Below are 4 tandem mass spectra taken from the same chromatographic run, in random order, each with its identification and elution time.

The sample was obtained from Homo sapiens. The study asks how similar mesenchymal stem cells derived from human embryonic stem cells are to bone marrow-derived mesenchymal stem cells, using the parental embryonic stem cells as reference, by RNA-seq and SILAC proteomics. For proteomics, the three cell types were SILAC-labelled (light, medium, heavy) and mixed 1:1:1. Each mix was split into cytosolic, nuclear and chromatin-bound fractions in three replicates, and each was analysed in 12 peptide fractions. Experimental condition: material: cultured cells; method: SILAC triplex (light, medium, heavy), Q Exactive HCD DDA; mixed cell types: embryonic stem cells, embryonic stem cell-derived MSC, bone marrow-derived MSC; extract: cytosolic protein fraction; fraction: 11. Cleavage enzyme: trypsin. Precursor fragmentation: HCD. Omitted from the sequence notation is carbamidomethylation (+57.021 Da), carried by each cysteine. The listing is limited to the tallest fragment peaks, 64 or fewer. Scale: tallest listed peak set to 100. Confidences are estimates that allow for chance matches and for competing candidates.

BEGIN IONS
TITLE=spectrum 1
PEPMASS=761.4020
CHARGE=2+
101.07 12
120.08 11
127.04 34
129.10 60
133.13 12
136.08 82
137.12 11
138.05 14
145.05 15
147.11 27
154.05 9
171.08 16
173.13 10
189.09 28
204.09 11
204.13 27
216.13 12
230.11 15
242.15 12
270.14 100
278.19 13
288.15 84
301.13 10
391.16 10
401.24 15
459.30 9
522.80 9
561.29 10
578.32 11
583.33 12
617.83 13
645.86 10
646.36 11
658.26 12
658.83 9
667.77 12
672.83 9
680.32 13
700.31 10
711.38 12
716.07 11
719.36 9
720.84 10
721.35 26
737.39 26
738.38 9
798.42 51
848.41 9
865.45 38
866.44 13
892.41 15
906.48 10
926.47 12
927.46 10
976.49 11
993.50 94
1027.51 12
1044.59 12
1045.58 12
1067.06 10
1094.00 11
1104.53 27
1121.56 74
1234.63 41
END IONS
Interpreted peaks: y_1 +K 147.11, y_2 +G 204.13, y_4 +RV 459.30, y_6 +YN[+0.9840] 737.39, y_7 +Q 865.45, y_8 +Q 993.50, y_9 +Q 1121.56, y_9++ 561.29, y_10 +L 1234.63, y_10++ 617.83, b_2 +ST 189.09, b_3 +V 288.15, b_4 +L 401.24, y_1-H2O 129.10, y_7-NH3 848.41, y_8-NH3 976.49, y_9-NH3 1104.53, b_2-H2O 171.08, b_3-H2O 270.14, internal LQ 242.15, Q immonium 101.07, Y immonium 136.08
Possible identities: {"STVLQQQYN[+0.9840]RVGK": "99%"}
Eluted at 57.7 min

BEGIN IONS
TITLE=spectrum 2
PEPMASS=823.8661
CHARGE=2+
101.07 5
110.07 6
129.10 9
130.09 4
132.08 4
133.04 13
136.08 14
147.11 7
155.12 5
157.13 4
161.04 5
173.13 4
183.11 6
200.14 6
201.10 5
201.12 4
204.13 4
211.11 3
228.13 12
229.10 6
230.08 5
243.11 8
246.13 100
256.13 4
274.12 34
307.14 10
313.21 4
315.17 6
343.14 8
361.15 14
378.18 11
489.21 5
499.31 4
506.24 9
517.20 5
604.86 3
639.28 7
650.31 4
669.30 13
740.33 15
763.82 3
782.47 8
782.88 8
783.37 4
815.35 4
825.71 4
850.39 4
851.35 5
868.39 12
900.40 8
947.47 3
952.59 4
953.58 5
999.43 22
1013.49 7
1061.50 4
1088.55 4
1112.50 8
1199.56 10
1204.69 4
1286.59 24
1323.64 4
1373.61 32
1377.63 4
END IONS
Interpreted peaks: y_1 +K 147.11, y_2 +C 307.14, y_3 +A 378.18, y_4 +Q 506.24, y_5 +Y 669.30, y_6 +A 740.33, y_7 +Q 868.39, y_8 +M 999.43, y_9 +L 1112.50, y_10 +S 1199.56, y_11 +S 1286.59, y_12 +S 1373.61, b_2 +CI 274.12, b_3 +S 361.15, y_1-H2O 129.10, y_1-NH3 130.09, y_4-NH3 489.21, b_3-H2O 343.14, b_5-H2O 517.20, a_1 133.04, a_2 246.13, prec-NH3++ 815.35, internal IS-CO 173.13, internal IS-H2O 183.11, internal IS 201.12, Q immonium 101.07, Y immonium 136.08
Possible identities: {"CISSSLMQAYQACK": "99%"}
Eluted at 92.6 min

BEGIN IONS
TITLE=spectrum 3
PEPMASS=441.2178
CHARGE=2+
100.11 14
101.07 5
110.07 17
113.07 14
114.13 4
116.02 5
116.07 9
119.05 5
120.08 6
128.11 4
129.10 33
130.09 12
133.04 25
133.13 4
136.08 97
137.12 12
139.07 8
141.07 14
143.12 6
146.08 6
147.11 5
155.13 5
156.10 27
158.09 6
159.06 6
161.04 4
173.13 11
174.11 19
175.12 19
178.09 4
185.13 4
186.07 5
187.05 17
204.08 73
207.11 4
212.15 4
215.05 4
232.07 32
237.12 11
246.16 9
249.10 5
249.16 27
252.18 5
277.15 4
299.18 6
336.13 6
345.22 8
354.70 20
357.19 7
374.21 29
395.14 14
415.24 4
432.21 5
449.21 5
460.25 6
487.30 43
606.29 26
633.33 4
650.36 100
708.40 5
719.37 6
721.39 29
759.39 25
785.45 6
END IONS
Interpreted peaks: y_1 +R 175.12, y_2 +A 246.16, y_3 +Q 374.21, y_4 +L 487.30, y_5 +Y 650.36, y_6 +A 721.39, b_2 +CA 232.07, b_3 +Y 395.14, y_1-NH3 158.09, y_3-NH3 357.19, y_5-NH3 633.33, a_1 133.04, a_2 204.08, prec-H2O++ 432.21, internal YL-CO 249.16, internal YL 277.15, Q immonium 101.07, Y immonium 136.08
Possible identities: {"CAYLQAR": "99%"}
Eluted at 41.2 min

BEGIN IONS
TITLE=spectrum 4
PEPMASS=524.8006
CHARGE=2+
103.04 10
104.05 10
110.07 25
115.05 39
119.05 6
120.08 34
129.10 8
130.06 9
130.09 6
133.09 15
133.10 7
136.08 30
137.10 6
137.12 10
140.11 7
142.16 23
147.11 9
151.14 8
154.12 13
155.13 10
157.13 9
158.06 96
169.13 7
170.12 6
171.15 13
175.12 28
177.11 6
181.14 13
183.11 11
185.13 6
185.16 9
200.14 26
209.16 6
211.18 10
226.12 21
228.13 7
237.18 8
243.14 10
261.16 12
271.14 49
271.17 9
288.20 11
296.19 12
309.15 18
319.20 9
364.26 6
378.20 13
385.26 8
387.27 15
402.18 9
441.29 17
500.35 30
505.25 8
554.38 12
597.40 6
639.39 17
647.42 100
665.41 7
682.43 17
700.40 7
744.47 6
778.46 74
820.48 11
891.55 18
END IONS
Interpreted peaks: y_1 +R 175.12, y_2 +L 288.20, y_3 +V 387.27, y_4 +L 500.35, y_5 +F 647.42, y_6 +M 778.46, y_7 +L 891.55, b_1 +[+43.0058]-N 158.06, b_2 +L 271.14, b_3 +M 402.18, y_2-NH3 271.17, a_1 130.06, a_2 243.14, internal FL 261.16, M immonium 104.05, F immonium 120.08
Possible identities: {"[+43.0058]-NLMFLVLR": "99%"}
Eluted at 108.7 min